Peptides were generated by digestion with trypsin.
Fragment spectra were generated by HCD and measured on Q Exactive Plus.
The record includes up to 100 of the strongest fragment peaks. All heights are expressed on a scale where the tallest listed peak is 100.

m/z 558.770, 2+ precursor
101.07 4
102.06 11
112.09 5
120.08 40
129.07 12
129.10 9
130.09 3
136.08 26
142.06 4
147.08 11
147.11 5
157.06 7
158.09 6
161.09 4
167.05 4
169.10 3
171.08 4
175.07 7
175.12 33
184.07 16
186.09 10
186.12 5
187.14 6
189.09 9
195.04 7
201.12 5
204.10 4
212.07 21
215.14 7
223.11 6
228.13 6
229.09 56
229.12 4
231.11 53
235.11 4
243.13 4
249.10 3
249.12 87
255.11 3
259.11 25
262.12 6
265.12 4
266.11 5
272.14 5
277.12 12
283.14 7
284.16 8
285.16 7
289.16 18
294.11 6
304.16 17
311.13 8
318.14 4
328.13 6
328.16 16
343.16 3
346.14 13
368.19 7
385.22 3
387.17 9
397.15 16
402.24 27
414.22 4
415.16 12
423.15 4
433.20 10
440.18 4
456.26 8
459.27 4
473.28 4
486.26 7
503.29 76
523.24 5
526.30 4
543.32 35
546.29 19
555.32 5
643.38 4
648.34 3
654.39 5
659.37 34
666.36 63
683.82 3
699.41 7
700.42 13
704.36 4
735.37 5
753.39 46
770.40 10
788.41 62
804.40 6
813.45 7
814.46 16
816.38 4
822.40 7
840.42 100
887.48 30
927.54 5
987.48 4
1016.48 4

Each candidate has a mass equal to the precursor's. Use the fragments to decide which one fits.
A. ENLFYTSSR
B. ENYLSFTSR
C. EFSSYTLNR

Answer: C

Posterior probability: 0.99
Interpreted peaks: 175.12 (y1) | 289.16 (y2) | 402.24 (y3) | 503.29 (y4) | 666.36 (y5) | 753.39 (y6) | 840.42 (y7) | 987.48 (y8) | 277.12 (b2) | 158.09 (y1-NH3) | 272.14 (y2-NH3) | 385.22 (y3-NH3) | 486.26 (y4-NH3) | 648.34 (y5-H2O) | 735.37 (y6-H2O) | 368.19 (y6-H2O++) | 822.40 (y7-H2O) | 259.11 (b2-H2O) | 346.14 (b3-H2O) | 102.06 (a1) | 249.12 (a2) | 147.08 (internal-SS-CO) | 157.06 (internal-SS-H2O) | 175.07 (internal-SS) | 187.14 (internal-TL-CO) | 215.14 (internal-TL) | 228.13 (internal-LN) | 235.11 (internal-FS) | 265.12 (internal-YT) | 112.09 (immonium R-NH3) | 120.08 (immonium F) | 136.08 (immonium Y)
Likely co-fragmented peptide: NNVELLEER, charge 2, m/z 558.29; its peaks: 229.09 (b2) | 304.16 (y2) | 328.16 (b3) | 433.20 (y3) | 546.29 (y4) | 659.37 (y5) | 788.41 (y6) | 887.48 (y7)